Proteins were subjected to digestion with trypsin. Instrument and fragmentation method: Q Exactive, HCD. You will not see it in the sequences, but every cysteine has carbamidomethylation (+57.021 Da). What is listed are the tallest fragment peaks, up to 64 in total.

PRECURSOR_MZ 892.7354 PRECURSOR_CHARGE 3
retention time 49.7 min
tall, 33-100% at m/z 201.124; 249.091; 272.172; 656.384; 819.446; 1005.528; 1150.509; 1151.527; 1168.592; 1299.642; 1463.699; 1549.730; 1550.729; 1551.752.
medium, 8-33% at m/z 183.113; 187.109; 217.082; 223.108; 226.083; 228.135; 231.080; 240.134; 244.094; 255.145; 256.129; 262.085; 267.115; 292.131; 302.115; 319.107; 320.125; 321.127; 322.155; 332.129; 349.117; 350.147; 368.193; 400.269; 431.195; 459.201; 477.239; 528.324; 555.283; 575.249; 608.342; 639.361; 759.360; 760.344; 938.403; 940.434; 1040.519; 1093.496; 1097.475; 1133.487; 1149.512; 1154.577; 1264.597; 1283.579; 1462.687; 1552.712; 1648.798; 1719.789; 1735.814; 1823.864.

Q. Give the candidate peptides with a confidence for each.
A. VTM(ox)TCSASSSVSYMYWYQQKPR, firm, 99%

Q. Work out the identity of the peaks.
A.
272.172: y2
400.269: y3
528.324: y4
656.384: y5
819.446: y6
1005.528: y7
1168.592: y8
1299.642: y9
1462.687: y10
1549.730: y11
1648.798: y12
1735.814: y13
201.124: b2
255.145: y2-NH3
639.361: y5-NH3
183.113: b2-H2O
431.195: b4-H2O
1150.509: b12-CH4SO
187.109: int SV
231.080: int TM(ox)-H2O
249.091: int TM(ox)
262.085: int TC
292.131: int YQ
319.107: int CSA
349.117: int TCS
1463.699: y10 isotope
1550.729: y11 isotope

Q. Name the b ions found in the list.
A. b2.